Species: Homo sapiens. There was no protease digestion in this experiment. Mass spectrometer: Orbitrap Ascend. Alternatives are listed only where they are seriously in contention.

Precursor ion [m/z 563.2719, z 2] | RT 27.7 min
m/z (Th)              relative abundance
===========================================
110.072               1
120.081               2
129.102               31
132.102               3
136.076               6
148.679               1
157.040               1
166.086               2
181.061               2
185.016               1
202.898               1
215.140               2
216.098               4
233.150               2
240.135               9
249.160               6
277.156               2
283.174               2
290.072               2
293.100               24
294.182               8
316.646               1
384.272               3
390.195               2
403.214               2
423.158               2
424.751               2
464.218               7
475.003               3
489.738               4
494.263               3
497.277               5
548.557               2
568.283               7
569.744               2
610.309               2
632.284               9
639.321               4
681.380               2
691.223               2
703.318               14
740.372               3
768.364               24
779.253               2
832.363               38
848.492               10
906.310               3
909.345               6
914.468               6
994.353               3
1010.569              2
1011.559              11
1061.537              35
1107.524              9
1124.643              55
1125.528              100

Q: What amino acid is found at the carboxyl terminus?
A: Phenylalanine, symbol F.

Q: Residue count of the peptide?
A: 9 residues.

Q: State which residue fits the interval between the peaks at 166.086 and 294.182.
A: The gap equals 128.096 and corresponds to lysine (K), which has a residue mass of 128.095.

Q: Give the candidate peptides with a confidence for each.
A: RM(ox)VNDAEKF
Match confidence: secure, 99%

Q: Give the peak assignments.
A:
immonium F 120.081
y1+ 166.086
y2-NH3+ 277.156
y2+ 294.182
b5++ 316.646
b3+ 403.214
y4+ 494.263
b5-CH4SO+ 568.283
b5+ 632.284
b6-CH4SO+ 639.321
b6+ 703.318
b7-CH4SO+ 768.364
b7+ 832.363

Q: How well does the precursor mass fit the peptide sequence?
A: By calculation the m/z is 563.2715, which means an error of +0.7 ppm.

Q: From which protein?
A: Endoplasmic reticulum chaperone BiP (HSPA5, P11021), residues 540 to 548.

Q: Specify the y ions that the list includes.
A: y1, y2 and y4.

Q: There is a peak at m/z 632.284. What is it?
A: Peak m/z 632.284 -> b5+: the first 5 residues (RMVND), charge 1+.